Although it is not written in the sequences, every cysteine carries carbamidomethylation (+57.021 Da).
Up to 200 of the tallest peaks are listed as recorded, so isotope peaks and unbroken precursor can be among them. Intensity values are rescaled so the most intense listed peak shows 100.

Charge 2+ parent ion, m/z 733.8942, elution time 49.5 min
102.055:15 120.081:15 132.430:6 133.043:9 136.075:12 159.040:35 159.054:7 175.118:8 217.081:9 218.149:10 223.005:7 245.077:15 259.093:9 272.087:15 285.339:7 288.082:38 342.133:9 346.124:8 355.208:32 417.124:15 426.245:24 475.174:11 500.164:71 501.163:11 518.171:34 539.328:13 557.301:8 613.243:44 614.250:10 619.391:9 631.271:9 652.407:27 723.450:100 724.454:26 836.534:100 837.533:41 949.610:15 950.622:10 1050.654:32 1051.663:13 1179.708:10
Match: (carb)-DEETLIALLAHAK
Assignment confidence: very high
Elemental formula: C64H107N17O22; Matched intensity: 82%; Backbone bonds with an ion: 11 of 12; Protein's organism: Homo sapiens; Precursor neutral mass: 1465.774 Da; Order not fixed by the main ion series: A12-K13
Peak annotations: 102.06 immonium E | 159.04 b1 | 218.15 y2 | 259.09 int EE | 288.08 b2 | 355.21 y3 | 417.12 b3 | 426.25 y4 | 500.16 b4-H2O | 501.16 b4-H2O iso1 | 518.17 b4 | 539.33 y5 | 613.24 b5-H2O | 614.25 b5-H2O iso1 | 652.41 y6 | 723.45 y7 | 724.45 y7 iso1 | 836.53 y8 | 837.53 y8 iso1 | 949.61 y9 | 950.62 y9 iso1 | 1050.65 y10 | 1051.66 y10 iso1 | 1179.71 y11

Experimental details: Origin (species): Homo sapiens. The sample: run type: fraction series; strain: Hep3B; material: cells; health: hepatocellular carcinoma; method: Q Exactive, data-dependent LC-MS/MS; fraction: fraction 7. For these spectra the fragmentation method was HCD.